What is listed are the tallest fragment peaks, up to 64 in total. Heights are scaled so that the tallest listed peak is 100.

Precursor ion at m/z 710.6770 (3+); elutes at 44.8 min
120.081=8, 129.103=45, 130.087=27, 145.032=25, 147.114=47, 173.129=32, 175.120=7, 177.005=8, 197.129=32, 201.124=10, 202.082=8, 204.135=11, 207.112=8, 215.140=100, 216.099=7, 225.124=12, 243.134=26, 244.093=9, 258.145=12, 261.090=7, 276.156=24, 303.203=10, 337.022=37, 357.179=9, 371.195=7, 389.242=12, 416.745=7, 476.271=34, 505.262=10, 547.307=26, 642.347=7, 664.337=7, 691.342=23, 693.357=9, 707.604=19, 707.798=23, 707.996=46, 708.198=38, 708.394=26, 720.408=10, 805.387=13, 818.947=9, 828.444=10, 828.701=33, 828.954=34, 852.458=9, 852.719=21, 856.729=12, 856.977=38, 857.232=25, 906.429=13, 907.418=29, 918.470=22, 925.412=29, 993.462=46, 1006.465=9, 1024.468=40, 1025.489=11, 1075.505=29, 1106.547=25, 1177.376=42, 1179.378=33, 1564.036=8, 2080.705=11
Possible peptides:
#1 KSFMESGGTVLSTNWSDVGK - almost certain
Elemental formula: C92H144N24O32S | Share of listed intensity explained: 28% | Backbone bonds with an ion: 10 of 19 | Species: Homo sapiens | Precursor neutral mass: 2129.009 Da | Order taken from the database: K1-T9, S16-D17
Assignments: 147.11 is y1, 993.46 is y9, 129.10 is y1-H2O, 1024.47 is b10, 925.41 is b9, 130.09 is y1-NH3, 1106.55 is y10, 691.34 is y6, 906.43 is y8, 805.39 is y7, 258.15 is int(GTV), 204.14 is y2, 505.26 is y5, 303.20 is y3, 1006.47 is b10-H2O, 202.08 is int(SGG), 120.08 is imm F, 216.10 is int(GGT)

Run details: Source organism: Homo sapiens. Fragmentation mode: HCD.